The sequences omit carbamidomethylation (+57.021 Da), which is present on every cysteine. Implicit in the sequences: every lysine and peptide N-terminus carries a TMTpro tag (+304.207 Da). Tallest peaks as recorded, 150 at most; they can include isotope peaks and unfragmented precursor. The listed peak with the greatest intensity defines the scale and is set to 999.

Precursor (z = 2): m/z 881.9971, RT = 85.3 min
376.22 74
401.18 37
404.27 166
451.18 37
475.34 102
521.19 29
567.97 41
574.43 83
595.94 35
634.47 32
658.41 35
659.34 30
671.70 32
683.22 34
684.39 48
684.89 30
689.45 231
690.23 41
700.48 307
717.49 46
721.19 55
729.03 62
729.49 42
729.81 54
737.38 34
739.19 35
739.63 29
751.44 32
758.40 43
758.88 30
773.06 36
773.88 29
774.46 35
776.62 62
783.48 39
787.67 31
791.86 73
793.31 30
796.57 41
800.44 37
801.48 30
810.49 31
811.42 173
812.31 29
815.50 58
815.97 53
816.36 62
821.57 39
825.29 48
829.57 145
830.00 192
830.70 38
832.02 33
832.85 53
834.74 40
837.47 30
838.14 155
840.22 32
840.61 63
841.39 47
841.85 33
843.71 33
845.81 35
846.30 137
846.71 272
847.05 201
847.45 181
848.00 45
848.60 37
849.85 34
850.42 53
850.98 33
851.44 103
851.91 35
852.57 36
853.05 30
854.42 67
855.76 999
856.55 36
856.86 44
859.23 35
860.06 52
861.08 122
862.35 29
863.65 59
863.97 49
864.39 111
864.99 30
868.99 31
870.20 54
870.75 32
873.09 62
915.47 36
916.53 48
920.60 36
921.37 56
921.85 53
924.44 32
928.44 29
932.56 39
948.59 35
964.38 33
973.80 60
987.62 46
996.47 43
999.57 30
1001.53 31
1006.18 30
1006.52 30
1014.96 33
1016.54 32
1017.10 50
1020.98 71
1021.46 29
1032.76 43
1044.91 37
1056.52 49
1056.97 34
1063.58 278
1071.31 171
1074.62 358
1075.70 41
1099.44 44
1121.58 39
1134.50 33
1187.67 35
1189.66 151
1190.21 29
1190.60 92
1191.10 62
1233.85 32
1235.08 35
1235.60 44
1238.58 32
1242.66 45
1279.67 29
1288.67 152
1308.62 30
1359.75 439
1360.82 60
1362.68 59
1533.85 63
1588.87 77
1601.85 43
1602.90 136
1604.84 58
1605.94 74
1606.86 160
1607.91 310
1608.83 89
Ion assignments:
- 700.48: y6
- 815.50: y7
- 916.53: y8
- 987.62: y9
- 1074.62: y10
- 1189.66: y11
- 1288.67: y12
- 1359.75: y13
- 404.27: b1
- 475.34: b2
- 574.43: b3
- 689.45: b4
- 847.45: b6
- 948.59: b7
- 1063.58: b8
- 1362.68: b11
- 1588.87: b13
- 758.40: b5-H2O
- 829.57: b6-H2O
- 1075.70: y10 isotope
- 1360.82: y13 isotope
Shortlist:
  VAVDSATDAVELLR - confident, 99%
PTMs: only the fixed ones; Chemical formula: C70[13C]7H132N18[15N]2O26; Calculated monoisotopic mass: 1761.9797 Da; Precursor mass error: -0.0 ppm; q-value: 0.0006; Protein: Aldehyde dehydrogenase, PaaZ (KY5_4116c, A0A291QCD0); Organism: Streptomyces formicae; Observed mass: 1761.980 Da; Specificity: one end was not made by the enzyme

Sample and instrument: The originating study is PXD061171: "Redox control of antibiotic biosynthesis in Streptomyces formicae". Sample species: Streptomyces formicae. Digestion protease: trypsin. MS instrument: Orbitrap Eclipse | fragmentation: CID. MS2 resolution: low (0.5 m/z tolerance).